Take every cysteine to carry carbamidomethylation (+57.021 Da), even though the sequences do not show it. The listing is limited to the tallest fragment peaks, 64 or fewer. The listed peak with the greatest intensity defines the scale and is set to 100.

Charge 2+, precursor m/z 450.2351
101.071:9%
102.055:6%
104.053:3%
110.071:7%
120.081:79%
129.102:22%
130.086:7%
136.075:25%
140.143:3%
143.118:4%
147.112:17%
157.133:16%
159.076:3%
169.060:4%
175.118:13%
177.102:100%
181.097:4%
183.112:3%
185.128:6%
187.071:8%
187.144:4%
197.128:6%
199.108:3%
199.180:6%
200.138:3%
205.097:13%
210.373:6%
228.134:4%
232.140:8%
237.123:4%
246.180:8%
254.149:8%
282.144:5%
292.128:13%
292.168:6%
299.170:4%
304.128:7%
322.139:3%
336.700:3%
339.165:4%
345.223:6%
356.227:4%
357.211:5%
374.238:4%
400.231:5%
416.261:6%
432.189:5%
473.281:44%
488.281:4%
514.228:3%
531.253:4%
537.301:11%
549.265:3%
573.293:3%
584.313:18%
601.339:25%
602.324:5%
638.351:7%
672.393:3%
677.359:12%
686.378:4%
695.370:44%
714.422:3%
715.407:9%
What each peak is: 101.071 -> imm(Q) | 120.081 -> imm(F) | 129.102 -> y1-H2O | 130.086 -> y1-NH3 | 136.075 -> imm(Y) | 147.112 -> y1 | 159.076 -> internal-GT | 177.102 -> a2 | 200.138 -> internal-QV-CO | 205.097 -> b2 | 228.134 -> internal-QV | 246.180 -> y2 | 292.128 -> internal-YQ | 304.128 -> internal-GTY-H2O | 322.139 -> internal-GTY | 356.227 -> y3-H2O | 357.211 -> y3-NH3 | 374.238 -> y3 | 537.301 -> y4 | 638.351 -> y5 | 677.359 -> y6-H2O | 695.370 -> y6
Putative IDs: {"GFGTYQVK": 0.99}
Modified residues: none | Explained intensity: 58% | Protein match: Uncharacterized protein LOC116300112 (LOC116300112, A0A6P8IEU1) | Protein positions: 188-195 | Measured neutral mass: 898.456 Da
Probably mixed in: EGIQGALGR, charge 2, m/z 450.75; its peaks: 175.118 -> y1 | 187.071 -> b2 | 232.140 -> y2 | 345.223 -> y3 | 416.261 -> y4 | 473.281 -> y5 | 601.339 -> y6 | 714.422 -> y7

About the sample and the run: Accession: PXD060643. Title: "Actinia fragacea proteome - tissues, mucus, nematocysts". Sample from Actinia fragacea. The sample: material: nematocysts; extract: SDT buffer protein extract, trypsin digest. Digest: trypsin. Data acquired on Q Exactive HF.